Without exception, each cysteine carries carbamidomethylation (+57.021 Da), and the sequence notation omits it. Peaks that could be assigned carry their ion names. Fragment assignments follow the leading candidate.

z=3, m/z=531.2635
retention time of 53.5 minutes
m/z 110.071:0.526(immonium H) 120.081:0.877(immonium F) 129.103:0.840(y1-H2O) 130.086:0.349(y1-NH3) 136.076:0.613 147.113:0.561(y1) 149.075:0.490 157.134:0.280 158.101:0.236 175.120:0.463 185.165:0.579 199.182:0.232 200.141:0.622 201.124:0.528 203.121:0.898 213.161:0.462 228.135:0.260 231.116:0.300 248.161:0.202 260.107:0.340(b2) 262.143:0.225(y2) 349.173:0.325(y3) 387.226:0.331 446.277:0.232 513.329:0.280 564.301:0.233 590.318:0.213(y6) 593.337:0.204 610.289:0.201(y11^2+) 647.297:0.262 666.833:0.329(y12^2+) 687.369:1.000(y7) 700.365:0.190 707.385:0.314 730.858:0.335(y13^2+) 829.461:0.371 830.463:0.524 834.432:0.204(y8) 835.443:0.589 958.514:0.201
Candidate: MQIM(ox)THFPGAISDK (near certain)
Modifications: oxidation on M4
Monoisotopic mass: 1590.7534 Da
Precursor mass error: +9.6 ppm
Bond coverage: 9 of 13
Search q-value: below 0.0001
From protein: D-beta-hydroxybutyrate dehydrogenase, mitochondrial (Bdh1, Q80XN0)
Protein positions: 326-339
Organism: Mus musculus
Precursor neutral mass: 1590.769 Da
Order not fixed by the main ion series: M4-H6, G9-I11

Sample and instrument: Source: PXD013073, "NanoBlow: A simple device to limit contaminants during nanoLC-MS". The sample originates from Mus musculus. Experimental condition: material: brain tryptic digest; dose: 100 ng peptide injected. Proteins were proteolysed with trypsin. Instrument used: Q Exactive. Fragmentation used: HCD.